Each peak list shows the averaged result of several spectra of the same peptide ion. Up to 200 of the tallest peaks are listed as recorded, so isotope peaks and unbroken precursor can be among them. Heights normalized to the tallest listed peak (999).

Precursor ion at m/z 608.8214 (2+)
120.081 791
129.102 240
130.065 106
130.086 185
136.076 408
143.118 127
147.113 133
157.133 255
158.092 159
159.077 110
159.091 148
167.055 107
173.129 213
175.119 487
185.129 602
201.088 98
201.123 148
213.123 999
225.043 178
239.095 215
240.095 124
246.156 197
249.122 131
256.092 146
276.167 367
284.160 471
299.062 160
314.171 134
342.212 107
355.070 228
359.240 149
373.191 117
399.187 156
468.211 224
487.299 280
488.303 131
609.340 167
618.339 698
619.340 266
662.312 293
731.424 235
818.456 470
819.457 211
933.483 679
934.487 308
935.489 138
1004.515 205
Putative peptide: [Formyl]-ALADSLMQLAR
How sure: 99%
Modifications: formylation on the N-terminus; Theoretical neutral mass: 1215.6282 Da; Organism: Escherichia coli
Matched peaks: y1-NH3 (158.092), int. SL-CO (173.129), y1 (175.119), a2 (185.129), int. SL (201.123), b2 (213.123), y2 (246.156), b3 (284.160), y3-NH3 (342.212), y3 (359.240), int. LMQ (373.191), b4 (399.187), b5-H2O (468.211), y4 (487.299), y4 iso1 (488.303), y5 (618.339), y5 iso1 (619.340), y6 (731.424), y7 (818.456), y7 iso1 (819.457), y8 (933.483), y8 iso1 (934.487), y8 iso2 (935.489), y9 (1004.515)

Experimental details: Sample origin: Escherichia coli. Ion dissociation was performed by HCD.